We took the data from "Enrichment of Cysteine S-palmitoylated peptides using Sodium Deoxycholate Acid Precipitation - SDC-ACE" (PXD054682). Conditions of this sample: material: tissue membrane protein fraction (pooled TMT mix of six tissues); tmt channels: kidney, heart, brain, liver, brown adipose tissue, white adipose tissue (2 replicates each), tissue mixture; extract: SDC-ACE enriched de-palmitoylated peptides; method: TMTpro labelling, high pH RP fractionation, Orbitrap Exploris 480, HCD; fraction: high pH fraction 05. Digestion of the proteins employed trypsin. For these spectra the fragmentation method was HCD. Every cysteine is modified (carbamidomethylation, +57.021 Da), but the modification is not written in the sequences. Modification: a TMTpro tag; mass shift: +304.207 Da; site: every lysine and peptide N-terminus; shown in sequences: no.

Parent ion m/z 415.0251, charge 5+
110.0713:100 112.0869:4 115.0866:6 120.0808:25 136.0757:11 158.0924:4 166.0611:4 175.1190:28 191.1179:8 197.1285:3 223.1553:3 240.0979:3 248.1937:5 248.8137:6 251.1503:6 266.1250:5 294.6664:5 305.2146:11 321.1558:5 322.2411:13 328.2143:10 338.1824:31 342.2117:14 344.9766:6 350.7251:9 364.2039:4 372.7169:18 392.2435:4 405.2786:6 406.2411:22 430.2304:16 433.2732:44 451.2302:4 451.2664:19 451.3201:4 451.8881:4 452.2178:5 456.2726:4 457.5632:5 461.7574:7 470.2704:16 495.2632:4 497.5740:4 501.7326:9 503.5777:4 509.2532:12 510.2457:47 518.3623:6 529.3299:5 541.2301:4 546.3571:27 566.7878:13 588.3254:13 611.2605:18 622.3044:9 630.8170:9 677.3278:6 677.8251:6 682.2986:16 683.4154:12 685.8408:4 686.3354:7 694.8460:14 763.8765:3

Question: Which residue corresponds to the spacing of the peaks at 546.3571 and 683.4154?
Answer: The separation is 137.0583, consistent with histidine (H) at residue mass 137.0589.

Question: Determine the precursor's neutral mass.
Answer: Take the m/z, subtract 1.00728, multiply what remains by 5, and you get 2070.089 Da.

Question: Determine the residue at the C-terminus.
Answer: Residue: arginine (R).

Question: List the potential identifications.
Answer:
1. QIHQQLCDRHLYR | confident, 99%

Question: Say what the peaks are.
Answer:
110.07 immonium H
510.25 y7^2
433.27 b1
338.18 y2
175.12 y1
546.36 b2
406.24 b4^2
451.27 y3
372.72 y5^2
430.23 y6^2
470.27 b5^2
342.21 b3^2
694.85 y10^2
588.33 y4
566.79 y8^2
683.42 b3
509.25 y11^3
305.21 whole tag
136.08 immonium Y
622.30 y9-17^2
501.73 y7-17^2
630.82 y9^2
686.34 y10-17^2
461.76 b5-17^2
518.36 a2
248.81 y5^3
405.28 a1
251.15 int. IH
266.13 int. HQ
321.16 y2-17
529.33 b2-17
294.67 y4^2
158.09 y1-17
112.09 immonium R-17
495.26 b9^3
685.84 y10-18^2
364.20 y5-17^2
223.16 int. IH-28

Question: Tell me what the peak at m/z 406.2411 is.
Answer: m/z 406.2411 = b4^2; the first 4 residues (QIHQ), charge 2+.

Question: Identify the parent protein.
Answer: Tubulin-specific chaperone D (Tbcd, Q8BYA0, Mus musculus), residues 659 to 671.

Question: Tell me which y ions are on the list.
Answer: y1, y2, y3, y4, y5, y6, y7, y8, y9, y10 and y11.